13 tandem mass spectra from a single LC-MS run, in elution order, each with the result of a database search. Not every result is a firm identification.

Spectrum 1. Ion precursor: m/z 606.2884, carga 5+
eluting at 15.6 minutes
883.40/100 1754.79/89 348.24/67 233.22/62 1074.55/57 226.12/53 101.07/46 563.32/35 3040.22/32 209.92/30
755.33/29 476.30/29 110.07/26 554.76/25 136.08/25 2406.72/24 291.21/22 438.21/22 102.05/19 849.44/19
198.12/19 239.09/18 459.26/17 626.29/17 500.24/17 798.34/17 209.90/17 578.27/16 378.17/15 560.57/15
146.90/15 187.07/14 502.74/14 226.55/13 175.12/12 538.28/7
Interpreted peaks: 291.21 = y1 +K[+144.1021] | 348.24 = y2 +G | 476.30 = y3 +Q | 563.32 = y4 +S | 849.44 = y7 +TGQ | 1074.55 = y9 +PQ | 626.29 = b4 | 755.33 = b5 +E | 378.17 = b5^2 | 883.40 = b6 +Q | 554.76 = b8^2 +PQ | 459.26 = y3-NH3 | 187.07 = int. GE | 198.12 = int. QP-CO | 226.12 = int. QP | 101.07 = imm Q | 102.05 = imm E | 110.07 = imm H
Interpretation: [+144.1021]-HSQEEQPQMGQSQGEQPQTGQSQGK[+144.1021] [90%]

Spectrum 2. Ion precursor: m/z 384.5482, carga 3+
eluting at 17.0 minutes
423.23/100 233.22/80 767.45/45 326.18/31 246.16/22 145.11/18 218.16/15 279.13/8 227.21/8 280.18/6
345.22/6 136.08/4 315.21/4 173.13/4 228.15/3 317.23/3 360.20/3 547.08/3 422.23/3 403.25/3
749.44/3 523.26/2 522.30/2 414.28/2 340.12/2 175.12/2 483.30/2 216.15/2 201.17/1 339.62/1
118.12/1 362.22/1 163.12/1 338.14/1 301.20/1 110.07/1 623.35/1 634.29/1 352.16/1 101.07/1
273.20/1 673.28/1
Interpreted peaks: 175.12 = y1 +R | 360.20 = y3 +GQ | 523.26 = y4 +Y | 216.15 = b1 +[+144.1021]-A | 315.21 = b2 +V | 414.28 = b3 +V | 634.29 = y5-NH3 | 483.30 = b4-H2O | 101.07 = imm Q | 136.08 = imm Y | 145.11 = tag ion
Interpretation: [+144.1021]-AVVSQYGQR [80%]; else something else [20%]

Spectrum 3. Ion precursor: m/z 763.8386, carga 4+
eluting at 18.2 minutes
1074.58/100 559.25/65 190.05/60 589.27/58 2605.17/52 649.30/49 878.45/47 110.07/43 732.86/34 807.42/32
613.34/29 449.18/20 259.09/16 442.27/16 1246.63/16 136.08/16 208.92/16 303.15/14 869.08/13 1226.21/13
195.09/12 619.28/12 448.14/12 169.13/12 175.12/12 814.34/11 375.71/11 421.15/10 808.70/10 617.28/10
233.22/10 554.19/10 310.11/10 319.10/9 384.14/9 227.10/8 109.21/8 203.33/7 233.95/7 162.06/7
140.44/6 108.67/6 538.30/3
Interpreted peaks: 175.12 = y1 +R | 442.27 = y4 +PVA | 613.34 = y6 +GN | 375.71 = y7^2 +H | 807.42 = y8 +G | 878.45 = y9 +A | 1074.58 = y11 +PV | 1246.63 = y13 +GD | 2605.17 = y25 | 869.08 = y25^3 | 190.05 = b1 +[+42.0106]-M[+15.9949] | 319.10 = b2 +E | 448.14 = b3 +E | 384.14 = b3-CH4SO | 162.06 = a1 | 195.09 = int. HG | 259.09 = int. EE | 110.07 = imm H | 136.08 = imm Y
Interpretation: [+42.0106]-M[+15.9949]EEYQGQHGHAVDEHGDPVAGHGNPVAR [90%]

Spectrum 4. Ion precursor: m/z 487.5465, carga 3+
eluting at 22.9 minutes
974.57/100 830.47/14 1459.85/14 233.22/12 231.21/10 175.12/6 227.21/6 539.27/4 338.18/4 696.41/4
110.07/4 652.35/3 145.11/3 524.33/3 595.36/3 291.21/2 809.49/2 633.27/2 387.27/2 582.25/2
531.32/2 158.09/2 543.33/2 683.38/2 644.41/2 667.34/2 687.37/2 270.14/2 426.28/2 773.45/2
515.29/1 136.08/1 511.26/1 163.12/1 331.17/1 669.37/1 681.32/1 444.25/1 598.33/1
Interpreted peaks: 175.12 = y1 +R | 338.18 = y2 +Y | 582.25 = y4 +ED | 681.32 = y5 +V | 633.27 = b4 | 158.09 = y1-NH3 | 136.08 = imm Y | 145.11 = tag ion
Interpretation: [+144.1021]-NMQDM[+15.9949]VEDYR [80%]; else something else [20%]
Probable second peptide in the scan: [+144.1021]-EHGALLTAHLVR [z=3] - 387.27 = y3 | 524.33 = y4 | 595.36 = y5 | 652.35 = b5 | 696.41 = y6 | 809.49 = y7

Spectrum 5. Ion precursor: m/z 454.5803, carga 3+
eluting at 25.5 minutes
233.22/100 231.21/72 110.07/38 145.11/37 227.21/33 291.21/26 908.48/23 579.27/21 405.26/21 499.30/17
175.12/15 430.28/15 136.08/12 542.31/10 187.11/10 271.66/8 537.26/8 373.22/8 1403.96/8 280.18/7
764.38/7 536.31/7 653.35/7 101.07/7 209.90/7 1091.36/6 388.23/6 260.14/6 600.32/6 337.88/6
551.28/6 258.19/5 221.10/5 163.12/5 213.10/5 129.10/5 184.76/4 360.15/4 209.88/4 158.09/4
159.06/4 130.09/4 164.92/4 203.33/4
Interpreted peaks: 291.21 = y1 +K[+144.1021] | 405.26 = y2 +N | 542.31 = y3 +H | 271.66 = y3^2 | 258.19 = b1 +[+144.1021]-L | 430.28 = b3 +TA | 579.27 = b4 +C[+45.9877] | 388.23 = y2-NH3 | 653.35 = y4-NH3 | 551.28 = a4 | 101.07 = imm Q | 110.07 = imm H | 145.11 = tag ion
Interpretation: [+144.1021]-LTAC[+45.9877]LQHNK[+144.1021] [90%]

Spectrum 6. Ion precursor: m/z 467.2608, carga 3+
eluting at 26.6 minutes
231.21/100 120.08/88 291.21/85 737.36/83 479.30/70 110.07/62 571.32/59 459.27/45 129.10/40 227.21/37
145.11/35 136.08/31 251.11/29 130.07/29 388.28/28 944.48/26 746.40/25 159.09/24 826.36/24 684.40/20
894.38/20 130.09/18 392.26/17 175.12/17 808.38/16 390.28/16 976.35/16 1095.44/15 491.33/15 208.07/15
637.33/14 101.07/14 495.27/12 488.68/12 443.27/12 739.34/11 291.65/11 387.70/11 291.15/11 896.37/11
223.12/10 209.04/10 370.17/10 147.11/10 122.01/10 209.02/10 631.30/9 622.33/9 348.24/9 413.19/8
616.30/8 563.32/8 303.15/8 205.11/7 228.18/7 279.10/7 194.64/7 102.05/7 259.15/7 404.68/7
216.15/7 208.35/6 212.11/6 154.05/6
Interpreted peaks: 291.21 = y1 +K[+144.1021] | 392.26 = y2 +T | 479.30 = y3 +S | 216.15 = b1 +[+144.1021]-A | 459.27 = b4 +TAA | 622.33 = b5 +Y | 737.36 = b6 +D | 136.08 = imm Y | 145.11 = tag ion
Interpretation: [+144.1021]-ATAAYDALSTK[+144.1021] [95%]

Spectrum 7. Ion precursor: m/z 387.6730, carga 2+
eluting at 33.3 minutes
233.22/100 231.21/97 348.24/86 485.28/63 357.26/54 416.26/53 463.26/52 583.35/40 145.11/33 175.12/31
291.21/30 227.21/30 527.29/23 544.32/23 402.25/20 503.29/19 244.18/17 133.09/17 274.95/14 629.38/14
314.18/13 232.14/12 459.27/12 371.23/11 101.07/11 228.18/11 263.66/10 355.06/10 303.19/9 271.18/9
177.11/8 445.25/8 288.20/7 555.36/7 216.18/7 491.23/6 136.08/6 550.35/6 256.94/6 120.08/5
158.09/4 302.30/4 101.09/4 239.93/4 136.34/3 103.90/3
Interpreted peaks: none made
Interpretation: no peptide assigned

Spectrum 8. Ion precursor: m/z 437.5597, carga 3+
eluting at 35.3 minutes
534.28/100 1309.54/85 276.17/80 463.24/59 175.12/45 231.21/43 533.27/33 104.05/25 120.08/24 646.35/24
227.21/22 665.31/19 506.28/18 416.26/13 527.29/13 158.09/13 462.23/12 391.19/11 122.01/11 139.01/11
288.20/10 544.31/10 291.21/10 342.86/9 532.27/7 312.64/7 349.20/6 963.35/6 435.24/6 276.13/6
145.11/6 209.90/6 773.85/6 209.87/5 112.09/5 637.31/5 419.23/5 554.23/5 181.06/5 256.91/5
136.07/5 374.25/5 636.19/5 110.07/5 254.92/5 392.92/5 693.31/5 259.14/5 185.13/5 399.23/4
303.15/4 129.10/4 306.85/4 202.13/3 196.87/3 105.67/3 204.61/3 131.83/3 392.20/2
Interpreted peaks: 175.12 = y1 +R | 276.17 = y2 +T | 391.19 = y3 +D | 462.23 = y4 +A | 533.27 = y5 +A | 646.35 = y6 +I | 202.13 = b1 +[+144.1021]-G | 349.20 = b2 +F | 463.24 = b3 +N | 534.28 = b4 +A | 665.31 = b5 +M | 158.09 = y1-NH3 | 259.14 = y2-NH3 | 435.24 = a3 | 506.28 = a4 | 185.13 = int. IA | 104.05 = imm M | 112.09 = imm R-NH3 | 120.08 = imm F | 145.11 = tag ion
Interpretation: [+144.1021]-GFNAMIAADTR [99%]

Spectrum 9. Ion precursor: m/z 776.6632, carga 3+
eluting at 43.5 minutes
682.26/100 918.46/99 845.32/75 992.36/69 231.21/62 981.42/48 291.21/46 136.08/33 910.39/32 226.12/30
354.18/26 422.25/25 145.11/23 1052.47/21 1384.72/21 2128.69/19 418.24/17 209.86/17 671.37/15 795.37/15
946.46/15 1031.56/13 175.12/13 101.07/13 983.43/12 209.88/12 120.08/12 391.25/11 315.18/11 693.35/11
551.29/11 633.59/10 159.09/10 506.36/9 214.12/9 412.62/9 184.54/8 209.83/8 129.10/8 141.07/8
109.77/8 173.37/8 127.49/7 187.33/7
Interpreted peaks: 291.21 = y1 +K[+144.1021] | 422.25 = y2 +M | 551.29 = y3 +E | 795.37 = y5 +DE | 910.39 = y6 +D | 981.42 = y7 +A | 1052.47 = y8 +A | 418.24 = b3 +[+144.1021]-SSV | 682.26 = b5 +C[+45.9877]D | 845.32 = b6 +Y | 992.36 = b7 +M[+15.9949] | 214.12 = int. VN | 136.08 = imm Y | 145.11 = tag ion
Interpretation: [+144.1021]-SSVC[+45.9877]DYM[+15.9949]VNAAADDEEMK[+144.1021] [99%]

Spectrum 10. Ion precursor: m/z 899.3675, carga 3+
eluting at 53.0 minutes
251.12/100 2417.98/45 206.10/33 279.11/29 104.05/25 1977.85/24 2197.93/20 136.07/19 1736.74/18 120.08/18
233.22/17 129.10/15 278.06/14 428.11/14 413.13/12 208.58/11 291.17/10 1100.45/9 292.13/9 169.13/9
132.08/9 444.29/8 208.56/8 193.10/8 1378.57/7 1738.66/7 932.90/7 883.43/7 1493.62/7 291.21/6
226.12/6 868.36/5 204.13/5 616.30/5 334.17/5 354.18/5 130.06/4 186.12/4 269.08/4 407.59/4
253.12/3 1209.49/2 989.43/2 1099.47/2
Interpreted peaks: none made
Interpretation: unidentified

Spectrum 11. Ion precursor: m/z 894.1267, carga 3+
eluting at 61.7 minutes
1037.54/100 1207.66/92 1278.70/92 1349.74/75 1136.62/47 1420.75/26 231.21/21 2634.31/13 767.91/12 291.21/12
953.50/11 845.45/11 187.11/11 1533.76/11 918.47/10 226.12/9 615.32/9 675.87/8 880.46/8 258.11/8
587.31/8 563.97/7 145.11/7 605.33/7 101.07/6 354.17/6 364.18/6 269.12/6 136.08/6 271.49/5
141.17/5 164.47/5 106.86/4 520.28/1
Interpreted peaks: 1037.54 = b7 | 1136.62 = b8 +V | 1207.66 = b9 +A | 1278.70 = b10 +A | 1349.74 = b11 +A | 1420.75 = b12 +A | 767.91 = b14^2 +GG | 953.50 = b19^2 | 845.45 = b16-NH3^2 | 880.46 = b17-H2O^2 | 258.11 = int. QE | 101.07 = imm Q | 145.11 = tag ion
Interpretation: [+144.1021]-GK[+144.1021]FTAEDVAAAAGGATAAGASLQEID [90%]

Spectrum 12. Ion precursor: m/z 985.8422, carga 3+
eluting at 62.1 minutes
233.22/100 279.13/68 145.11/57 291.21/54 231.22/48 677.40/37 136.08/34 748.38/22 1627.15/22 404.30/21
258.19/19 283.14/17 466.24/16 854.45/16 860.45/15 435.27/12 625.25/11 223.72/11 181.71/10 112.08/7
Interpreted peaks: none made
Interpretation: none found

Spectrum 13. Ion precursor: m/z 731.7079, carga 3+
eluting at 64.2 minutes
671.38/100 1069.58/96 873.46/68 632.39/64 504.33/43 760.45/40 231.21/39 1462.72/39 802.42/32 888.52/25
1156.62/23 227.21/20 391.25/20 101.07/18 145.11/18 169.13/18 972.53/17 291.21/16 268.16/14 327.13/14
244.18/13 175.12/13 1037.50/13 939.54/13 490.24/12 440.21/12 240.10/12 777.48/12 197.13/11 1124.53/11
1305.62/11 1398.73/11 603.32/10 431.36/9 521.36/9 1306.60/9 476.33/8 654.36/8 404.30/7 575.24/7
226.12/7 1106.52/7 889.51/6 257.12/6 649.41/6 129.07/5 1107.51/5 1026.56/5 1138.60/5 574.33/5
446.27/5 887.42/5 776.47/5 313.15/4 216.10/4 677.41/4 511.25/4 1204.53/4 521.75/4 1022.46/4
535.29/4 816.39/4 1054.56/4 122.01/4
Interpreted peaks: 175.12 = y1 +R | 446.27 = y4 +SLA | 574.33 = y5 +Q | 671.38 = y6 +P | 802.42 = y7 +M | 873.46 = y8 +A | 972.53 = y9 +V | 1069.58 = y10 +P | 535.29 = y10^2 | 1156.62 = y11 +S | 1305.62 = y12 +C[+45.9877] | 244.18 = b1 +[+144.1021]-V | 391.25 = b2 +F | 504.33 = b3 +L | 632.39 = b4 +Q | 760.45 = b5 +Q | 1037.50 = b7 +QC[+45.9877] | 1124.53 = b8 +S | 654.36 = y6-NH3 | 1138.60 = y11-H2O | 1106.52 = b8-H2O | 1107.51 = b8-NH3 | 476.33 = a3 | 169.13 = int. PV-CO | 197.13 = int. PV | 216.10 = int. QS | 226.12 = int. PQ | 257.12 = int. QQ | 268.16 = int. PVA | 313.15 = int. PQS | 101.07 = imm Q | 145.11 = tag ion
Interpretation: [+144.1021]-VFLQQQC[+45.9877]SPVAMPQSLAR [99%]

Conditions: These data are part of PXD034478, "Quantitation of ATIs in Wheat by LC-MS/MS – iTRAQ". The study's record names Triticum aestivum and Triticum turgidum subsp. durum. Amylase/trypsin inhibitors (ATIs) were silenced in common wheat (Bobwhite, by RNAi) and durum wheat (Svevo, by CRISPR-Cas9 editing), and controls and silenced lines were compared by several LC-MS/MS quantitation approaches. In this iTRAQ dataset each durum or common wheat repetition combined the control cultivar (two channels) and one silenced line (two channels) in a 4-plex, fractionated into 12 high-pH fractions. Recorded for this sample: material: wholemeal flour (grain); extract: total extractable protein (50% 1-propanol, Tris-HCl, DTT), tryptic peptides; itraq mix: control cultivar (114, 116) and ATI-silenced line (115, 117). Protease for the digest: trypsin. The mass spectrometer used for acquisition was Q Exactive HF.